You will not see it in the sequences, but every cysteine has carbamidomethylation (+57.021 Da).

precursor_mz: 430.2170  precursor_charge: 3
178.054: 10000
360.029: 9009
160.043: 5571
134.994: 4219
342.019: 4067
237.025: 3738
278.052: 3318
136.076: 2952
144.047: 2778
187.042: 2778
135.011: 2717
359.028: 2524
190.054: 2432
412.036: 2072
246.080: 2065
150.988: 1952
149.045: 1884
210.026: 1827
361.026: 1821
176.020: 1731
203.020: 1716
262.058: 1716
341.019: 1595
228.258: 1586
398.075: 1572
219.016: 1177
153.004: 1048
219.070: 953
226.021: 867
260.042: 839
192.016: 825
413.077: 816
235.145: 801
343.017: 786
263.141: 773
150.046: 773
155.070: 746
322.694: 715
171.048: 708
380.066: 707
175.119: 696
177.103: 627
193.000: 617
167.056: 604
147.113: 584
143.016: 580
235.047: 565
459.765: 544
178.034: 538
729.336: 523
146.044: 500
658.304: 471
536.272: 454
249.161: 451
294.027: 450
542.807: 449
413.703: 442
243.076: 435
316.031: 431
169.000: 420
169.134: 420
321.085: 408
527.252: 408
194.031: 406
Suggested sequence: VYISPAMGDAHK (prob. 90%)
Calculated mass: 1287.6282 Da
Intensity explained: 7%
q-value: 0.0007
Neutral mass: 1287.629 Da
Identified fragments: imm. Y 136.076; y1 147.113; a2 235.145; b2 263.141; y8^2 413.703; y5 527.252; y6 658.304; y7 729.336

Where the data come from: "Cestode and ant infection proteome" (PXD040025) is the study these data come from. Species of origin: Temnothorax nylanderi. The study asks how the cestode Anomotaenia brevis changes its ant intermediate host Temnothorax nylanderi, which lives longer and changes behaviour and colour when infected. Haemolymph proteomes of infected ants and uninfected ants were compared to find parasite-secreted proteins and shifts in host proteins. Proteins were proteolysed with trypsin. Spectra were acquired by HCD fragmentation; the instrument was Q Exactive HF.